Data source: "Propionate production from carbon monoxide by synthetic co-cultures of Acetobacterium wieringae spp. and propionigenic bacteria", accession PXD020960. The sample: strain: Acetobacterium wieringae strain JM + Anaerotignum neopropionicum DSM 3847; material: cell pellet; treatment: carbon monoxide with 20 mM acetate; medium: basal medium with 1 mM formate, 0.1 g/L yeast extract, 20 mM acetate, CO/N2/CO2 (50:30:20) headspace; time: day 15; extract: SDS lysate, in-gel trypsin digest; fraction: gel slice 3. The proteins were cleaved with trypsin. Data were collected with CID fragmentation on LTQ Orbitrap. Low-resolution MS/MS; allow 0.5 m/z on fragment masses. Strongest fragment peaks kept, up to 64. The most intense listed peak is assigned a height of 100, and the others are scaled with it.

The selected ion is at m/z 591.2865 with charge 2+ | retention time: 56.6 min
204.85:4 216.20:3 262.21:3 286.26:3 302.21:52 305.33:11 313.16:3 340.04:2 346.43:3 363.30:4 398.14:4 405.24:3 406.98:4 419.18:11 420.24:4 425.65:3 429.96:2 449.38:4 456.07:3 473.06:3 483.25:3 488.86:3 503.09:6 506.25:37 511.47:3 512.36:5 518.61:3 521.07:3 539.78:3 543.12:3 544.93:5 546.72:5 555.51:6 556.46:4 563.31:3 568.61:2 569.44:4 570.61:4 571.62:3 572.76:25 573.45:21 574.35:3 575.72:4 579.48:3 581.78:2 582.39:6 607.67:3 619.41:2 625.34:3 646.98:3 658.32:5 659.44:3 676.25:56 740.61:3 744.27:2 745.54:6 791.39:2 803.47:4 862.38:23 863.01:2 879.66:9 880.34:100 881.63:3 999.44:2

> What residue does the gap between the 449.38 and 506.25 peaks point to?
Between the peaks lies a gap of 56.87, matching glycine (G), for which the residue mass is 57.02.

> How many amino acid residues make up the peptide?
10 residues.

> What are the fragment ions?
302.21 [y2] | 449.38 [y3] | 506.25 [y4] | 619.41 [y5] | 563.31 [b5] | 676.25 [b6] | 880.34 [b8] | 658.32 [b6-H2O] | 862.38 [b8-H2O] | 659.44 [b6-H2O isotope]

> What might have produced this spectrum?
QTFDALGFPW [99%]